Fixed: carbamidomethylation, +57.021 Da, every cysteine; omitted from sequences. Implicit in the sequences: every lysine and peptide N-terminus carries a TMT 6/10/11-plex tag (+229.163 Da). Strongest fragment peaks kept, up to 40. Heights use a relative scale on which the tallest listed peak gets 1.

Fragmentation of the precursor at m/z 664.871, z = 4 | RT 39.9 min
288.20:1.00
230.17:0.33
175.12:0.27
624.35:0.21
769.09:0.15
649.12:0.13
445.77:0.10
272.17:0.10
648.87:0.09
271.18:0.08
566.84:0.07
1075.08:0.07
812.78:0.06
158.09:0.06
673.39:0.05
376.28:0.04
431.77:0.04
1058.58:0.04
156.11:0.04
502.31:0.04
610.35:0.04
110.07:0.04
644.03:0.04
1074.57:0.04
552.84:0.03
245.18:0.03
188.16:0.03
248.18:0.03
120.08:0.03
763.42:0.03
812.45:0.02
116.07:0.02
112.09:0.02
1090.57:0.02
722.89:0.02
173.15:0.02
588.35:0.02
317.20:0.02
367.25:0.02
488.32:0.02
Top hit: SSKELEDM[+15.9949]NQKLFDLR
Reliability: good
Other candidates: nothing close
Intensity explained: 70%; Bonds covered: 7 of 15; Protein's organism: Mus musculus; Observed mass: 2655.455 Da
Ions assigned: 288.20 -> y2, 230.17 -> tag ion, 175.12 -> y1, 624.35 -> b7^2, 649.12 -> p-CH4SO^4 13C, 445.77 -> b4^2, 648.87 -> p-CH4SO^4, 271.18 -> y2-NH3, 566.84 -> b6^2, 158.09 -> y1-NH3, 502.31 -> b5^2, 120.08 -> immonium F, 112.09 -> immonium R-NH3, 317.20 -> b1

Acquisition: Source species: Mus musculus. Experimental condition: strain: C57BL/6 background; material: tibialis anterior muscle; health: mixed: healthy and Duchenne muscular dystrophy models; time: 16 weeks of age; multiplexed genotypes: wild type, mdx, mdx52 (3 mice each); fraction: IEF fraction 70. The digesting enzyme was trypsin. Instrument = Q Exactive; fragmentation = HCD.